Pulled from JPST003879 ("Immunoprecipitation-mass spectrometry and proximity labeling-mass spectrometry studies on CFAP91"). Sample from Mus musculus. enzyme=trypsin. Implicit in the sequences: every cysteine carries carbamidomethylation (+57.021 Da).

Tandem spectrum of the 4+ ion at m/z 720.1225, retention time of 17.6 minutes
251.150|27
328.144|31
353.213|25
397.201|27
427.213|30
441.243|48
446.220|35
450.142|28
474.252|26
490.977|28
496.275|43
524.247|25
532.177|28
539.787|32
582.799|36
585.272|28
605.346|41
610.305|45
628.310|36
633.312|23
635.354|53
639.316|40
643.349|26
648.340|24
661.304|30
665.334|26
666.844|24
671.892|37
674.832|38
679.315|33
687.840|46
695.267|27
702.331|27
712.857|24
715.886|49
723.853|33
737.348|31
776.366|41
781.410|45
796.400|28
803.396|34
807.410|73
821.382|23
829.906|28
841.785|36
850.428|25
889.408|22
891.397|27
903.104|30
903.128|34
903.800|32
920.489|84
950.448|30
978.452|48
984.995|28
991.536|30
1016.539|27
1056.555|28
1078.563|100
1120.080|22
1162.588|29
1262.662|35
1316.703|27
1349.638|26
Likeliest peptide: no peptide assigned
Observed mass: 2876.461 Da